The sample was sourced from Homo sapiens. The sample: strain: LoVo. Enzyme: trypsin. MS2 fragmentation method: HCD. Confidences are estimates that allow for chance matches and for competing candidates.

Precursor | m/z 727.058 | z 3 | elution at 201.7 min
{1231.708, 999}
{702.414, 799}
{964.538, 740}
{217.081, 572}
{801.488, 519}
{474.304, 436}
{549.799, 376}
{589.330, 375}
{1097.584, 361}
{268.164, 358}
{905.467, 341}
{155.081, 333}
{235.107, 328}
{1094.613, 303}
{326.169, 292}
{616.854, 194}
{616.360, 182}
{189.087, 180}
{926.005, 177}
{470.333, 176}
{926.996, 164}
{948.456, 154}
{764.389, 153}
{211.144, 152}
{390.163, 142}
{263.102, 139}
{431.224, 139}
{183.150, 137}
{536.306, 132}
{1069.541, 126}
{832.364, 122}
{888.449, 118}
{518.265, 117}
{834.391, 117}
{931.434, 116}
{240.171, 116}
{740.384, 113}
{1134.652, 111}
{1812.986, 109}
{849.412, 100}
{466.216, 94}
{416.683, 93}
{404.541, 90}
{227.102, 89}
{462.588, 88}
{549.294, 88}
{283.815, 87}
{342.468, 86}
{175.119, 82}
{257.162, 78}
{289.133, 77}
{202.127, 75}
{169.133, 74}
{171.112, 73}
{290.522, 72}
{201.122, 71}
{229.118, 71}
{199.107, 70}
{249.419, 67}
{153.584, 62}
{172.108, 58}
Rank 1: [Carbamyl]-C[Carbamidomethyl]KPEYKVPGLYVIDSIVR (moderate, 80%); else C[Carbamidomethyl]KPEYK[Carbamyl]VPGLYVIDSIVR (very weak, 5%)
Precursor neutral mass: 2178.152 Da
Labelled peaks (top candidate): y1 175.119, y4 474.304, y5 589.330, y6 702.414, y7 801.488, y8 964.538, y10 1134.652, y11 1231.708, y11^2 616.360, b7 948.456, y2-NH3 257.162, b6-NH3 832.364, b6-NH3^2 416.683, b7-NH3 931.434, b7-NH3^2 466.216, b15-NH3^2 888.449, int. PG 155.081, int. GL 171.112, int. PE-CO 199.107, int. SI 201.122, int. PE 227.102, int. ID 229.118, int. PGL 268.164, int. PEY 390.163, int. KPEY 518.265